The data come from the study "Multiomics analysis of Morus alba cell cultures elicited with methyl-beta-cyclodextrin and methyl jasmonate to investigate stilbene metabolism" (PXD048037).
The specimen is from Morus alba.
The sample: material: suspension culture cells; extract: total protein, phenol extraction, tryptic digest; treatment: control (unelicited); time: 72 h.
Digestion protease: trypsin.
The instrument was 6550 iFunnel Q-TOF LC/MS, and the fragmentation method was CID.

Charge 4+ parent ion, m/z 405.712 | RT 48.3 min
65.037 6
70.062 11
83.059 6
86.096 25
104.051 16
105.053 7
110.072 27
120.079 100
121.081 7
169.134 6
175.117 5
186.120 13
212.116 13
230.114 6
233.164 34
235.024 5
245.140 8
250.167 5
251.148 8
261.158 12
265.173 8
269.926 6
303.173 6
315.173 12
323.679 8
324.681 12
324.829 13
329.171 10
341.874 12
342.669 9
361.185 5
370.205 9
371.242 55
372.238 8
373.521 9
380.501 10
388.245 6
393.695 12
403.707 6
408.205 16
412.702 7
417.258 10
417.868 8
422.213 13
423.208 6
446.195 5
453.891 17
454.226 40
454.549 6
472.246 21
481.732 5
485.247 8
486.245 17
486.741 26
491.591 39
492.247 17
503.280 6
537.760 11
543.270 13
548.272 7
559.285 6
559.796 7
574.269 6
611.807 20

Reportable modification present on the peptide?
None.

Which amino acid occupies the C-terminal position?
Arginine, written R.

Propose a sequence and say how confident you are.
FLHHLEGHFMPVR 99%

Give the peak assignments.
* 175.12 = y(1) +R
* 371.24 = y(3) +PV
* 186.12 = y(3)^2+
* 422.21 = y(7)^2+
* 486.74 = y(8)^2+ +E
* 324.83 = y(8)^3+
* 543.27 = y(9)^2+ +L
* 611.81 = y(10)^2+ +H
* 408.21 = y(10)^3+
* 453.89 = y(11)^3+ +H
* 491.59 = y(12)^3+ +L
* 261.16 = b(2) +FL
* 324.68 = b(5)^2+ +HHL
* 486.25 = b(8)^2+ +EGH
* 373.52 = b(9)^3+ +F
* 485.25 = y(4)-NH3
* 233.16 = a(2)
* 251.15 = internal LH
* 70.06 = Imm-P
* 86.10 = Imm-L/I
* 104.05 = Imm-M
* 110.07 = Imm-H
* 120.08 = Imm-F
* 121.08 = Imm-F iso1

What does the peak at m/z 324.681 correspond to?
The ion observed at m/z 324.681 is b(5)^2+. It represents the first 5 residues (FLHHL), charge 2+.

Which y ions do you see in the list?
y1, y3, y7, y8, y9, y10, y11 and y12.

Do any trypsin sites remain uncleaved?
There are none.

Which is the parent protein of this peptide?
WD repeat-containing protein 61 (L484_027335, W9QJV4, Morus notabilis), residues 192 to 204.